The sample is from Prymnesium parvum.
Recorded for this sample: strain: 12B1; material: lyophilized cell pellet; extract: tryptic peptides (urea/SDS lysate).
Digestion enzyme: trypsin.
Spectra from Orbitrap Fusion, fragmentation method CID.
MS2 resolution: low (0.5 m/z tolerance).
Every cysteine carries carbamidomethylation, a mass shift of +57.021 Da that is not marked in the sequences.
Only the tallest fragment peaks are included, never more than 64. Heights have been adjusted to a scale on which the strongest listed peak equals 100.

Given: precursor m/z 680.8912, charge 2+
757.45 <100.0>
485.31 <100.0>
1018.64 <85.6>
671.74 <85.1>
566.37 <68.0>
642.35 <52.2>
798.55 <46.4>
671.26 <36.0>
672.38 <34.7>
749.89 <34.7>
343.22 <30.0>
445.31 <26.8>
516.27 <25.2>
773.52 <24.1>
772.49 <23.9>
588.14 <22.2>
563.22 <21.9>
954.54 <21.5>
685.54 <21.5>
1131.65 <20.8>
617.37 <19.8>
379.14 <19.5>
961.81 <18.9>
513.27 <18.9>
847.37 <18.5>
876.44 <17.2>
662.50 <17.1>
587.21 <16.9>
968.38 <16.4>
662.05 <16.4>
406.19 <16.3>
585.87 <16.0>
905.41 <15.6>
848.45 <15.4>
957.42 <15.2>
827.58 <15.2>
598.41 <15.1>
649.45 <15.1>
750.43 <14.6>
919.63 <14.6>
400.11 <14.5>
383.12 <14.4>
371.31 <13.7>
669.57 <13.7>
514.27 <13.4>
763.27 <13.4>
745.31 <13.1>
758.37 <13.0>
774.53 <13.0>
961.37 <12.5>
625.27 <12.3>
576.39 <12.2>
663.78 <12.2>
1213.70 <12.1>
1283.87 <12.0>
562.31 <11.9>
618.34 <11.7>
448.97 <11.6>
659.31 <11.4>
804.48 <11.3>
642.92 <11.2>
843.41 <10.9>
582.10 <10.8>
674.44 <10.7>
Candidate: NDIGYLSIPIKK 0.99
Mods: none | Formula: C63H105N15O18 | Precursor error: -6.1 ppm | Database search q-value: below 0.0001 | Source protein: PSI domain-containing protein (AB1Y20_002843, A0AB34JA34) | Species: Prymnesium parvum | Stretches of unproven order: N1-D2, P9-K12
Annotated peaks: [(343.22, "b3"), (371.31, "y3-NH3"), (383.12, "b4-NH3"), (400.11, "b4"), (485.31, "y4"), (563.22, "b5"), (566.37, "y10^2"), (598.41, "y5"), (659.31, "b6-NH3"), (671.74, "precursor-H2O^2"), (685.54, "y6"), (745.31, "b7-H2O"), (763.27, "b7"), (798.55, "y7"), (876.44, "b8"), (961.81, "y8"), (1018.64, "y9"), (1131.65, "y10")]